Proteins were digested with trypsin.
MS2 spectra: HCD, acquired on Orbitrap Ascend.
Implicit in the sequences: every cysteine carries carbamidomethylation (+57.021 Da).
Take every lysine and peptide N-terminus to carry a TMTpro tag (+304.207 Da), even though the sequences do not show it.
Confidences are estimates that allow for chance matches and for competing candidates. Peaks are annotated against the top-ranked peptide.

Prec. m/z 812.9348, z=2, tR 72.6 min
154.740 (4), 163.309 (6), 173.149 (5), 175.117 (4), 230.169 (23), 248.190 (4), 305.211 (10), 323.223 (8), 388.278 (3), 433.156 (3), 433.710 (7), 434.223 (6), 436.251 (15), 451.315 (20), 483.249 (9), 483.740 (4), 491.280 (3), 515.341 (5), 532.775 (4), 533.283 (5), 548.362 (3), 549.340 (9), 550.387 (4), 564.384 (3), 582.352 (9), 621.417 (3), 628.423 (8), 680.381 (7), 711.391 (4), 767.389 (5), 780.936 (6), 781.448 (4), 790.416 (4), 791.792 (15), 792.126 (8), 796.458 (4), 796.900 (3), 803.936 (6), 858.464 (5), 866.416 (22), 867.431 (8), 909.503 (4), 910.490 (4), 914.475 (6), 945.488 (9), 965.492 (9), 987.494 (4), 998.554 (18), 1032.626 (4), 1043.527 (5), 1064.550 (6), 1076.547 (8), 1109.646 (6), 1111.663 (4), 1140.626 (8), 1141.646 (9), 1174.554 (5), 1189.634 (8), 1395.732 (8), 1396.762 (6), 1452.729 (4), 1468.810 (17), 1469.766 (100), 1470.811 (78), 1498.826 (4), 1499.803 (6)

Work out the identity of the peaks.
305.21 → tag ion
436.25 → b1
451.32 → y1
549.34 → b2
582.35 → y2
680.38 → b3
711.39 → y3
803.94 → precursor-H2O²⁺
858.46 → y4
914.48 → b5
945.49 → y5
1043.53 → b6
1076.55 → y6
1174.55 → b7
1189.63 → y7

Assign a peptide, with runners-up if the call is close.
* MIMSFEMK, 99%

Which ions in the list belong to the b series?
b1, b2, b3, b5, b6 and b7.